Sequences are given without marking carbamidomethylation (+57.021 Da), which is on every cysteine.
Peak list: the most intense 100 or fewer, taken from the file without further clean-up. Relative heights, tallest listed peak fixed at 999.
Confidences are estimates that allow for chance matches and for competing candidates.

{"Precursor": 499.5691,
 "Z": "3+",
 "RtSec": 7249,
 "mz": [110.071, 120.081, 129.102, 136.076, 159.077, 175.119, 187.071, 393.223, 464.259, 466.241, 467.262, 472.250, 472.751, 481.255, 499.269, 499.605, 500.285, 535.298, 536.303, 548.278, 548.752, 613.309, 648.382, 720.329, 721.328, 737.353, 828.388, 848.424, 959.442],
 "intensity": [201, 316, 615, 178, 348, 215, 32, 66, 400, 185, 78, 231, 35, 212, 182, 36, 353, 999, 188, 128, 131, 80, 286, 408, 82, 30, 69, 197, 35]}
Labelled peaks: 175.119 = y1+, 466.241 = y3+, 613.309 = y4+, 959.442 = y7+, 548.752 = y8++, 187.071 = b2+, 159.077 = a2+, 110.071 = imm. H, 120.081 = imm. F, 136.076 = imm. Y
Best hit: DATLHMSQFYQR (confidence 98%)
Modified residues: none | Formula: C65H97N19O20S | Precursor mass error: -1.6 ppm | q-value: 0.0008 | Precursor neutral mass: 1495.685 Da | Stretches of unproven order: D1-A2, T3-L4, M6-Q8, Y10-Q11
Probably co-isolated: YRLDGDKLAAFAR [z=3] - 393.223 = y3+, 464.259 = y4+, 535.298 = y5+, 648.382 = y6+, 720.329 = b6+, 848.424 = b7+

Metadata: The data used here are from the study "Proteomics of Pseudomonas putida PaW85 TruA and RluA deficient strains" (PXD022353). This sample is of Pseudomonas putida KT2440 origin. Experimental condition: strain: PaW85 (KT2440 isogenic); material: whole cells; genotype: truA deletion; medium: M9 glucose + casamino acids; time: mid-log phase. Digested with trypsin. Acquisition was done on LTQ Orbitrap XL.